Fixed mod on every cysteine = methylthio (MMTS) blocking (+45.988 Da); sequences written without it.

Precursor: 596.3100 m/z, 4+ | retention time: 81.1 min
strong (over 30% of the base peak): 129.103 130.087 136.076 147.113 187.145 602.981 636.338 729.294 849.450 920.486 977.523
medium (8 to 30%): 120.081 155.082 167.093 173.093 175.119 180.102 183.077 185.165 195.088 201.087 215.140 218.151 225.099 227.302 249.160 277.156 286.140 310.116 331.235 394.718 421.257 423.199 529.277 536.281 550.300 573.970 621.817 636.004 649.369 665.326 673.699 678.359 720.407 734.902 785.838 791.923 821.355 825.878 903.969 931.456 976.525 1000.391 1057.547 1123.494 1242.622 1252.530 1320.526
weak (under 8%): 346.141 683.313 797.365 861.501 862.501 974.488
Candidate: EAYLVSHNLLNAHAEAVEVFR
Confidence: firm
PTMs: none; Formula: C107H164N30O32; Monoisotopic mass: 2381.2128 Da; Error: -0.8 ppm; Explained intensity: 40%; Bond coverage: 17 of 20; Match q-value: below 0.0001; Observed mass: 2381.211 Da
Marked peaks: 136.076 [immonium Y]; 920.486 [y8]; 849.450 [y7]; 636.338 [y17(3+) iso1]; 602.981 [y16(3+)]; 173.093 [a2]; 791.923 [y14(2+)]; 636.004 [y17(3+)]; 573.970 [y15(3+)]; 529.277 [y9(2+)]; 720.407 [y6]; 550.300 [y4]; 903.969 [y16(2+)]; 183.077 [b2-18]; 678.359 [y12(2+)]; 673.699 [y18(3+)]; 120.081 [immonium F]; 201.087 [b2]; 734.902 [y13(2+)]; 421.257 [y3]; 1057.547 [y9]; 649.369 [y5]; 175.119 [y1]; 1242.622 [y11]; 621.817 [y11(2+)]; 346.141 [b3-18]

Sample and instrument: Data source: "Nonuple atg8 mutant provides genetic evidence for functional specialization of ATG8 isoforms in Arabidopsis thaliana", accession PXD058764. Biological source: Arabidopsis thaliana. The sample: strain: Col-0; material: seedlings, 7-day-old; extract: streptavidin pull-down of biotinylated proteins, on-bead trypsin digest. Digest: trypsin. For these measurements the instrument was Orbitrap Exploris 480 and fragmentation was done by HCD.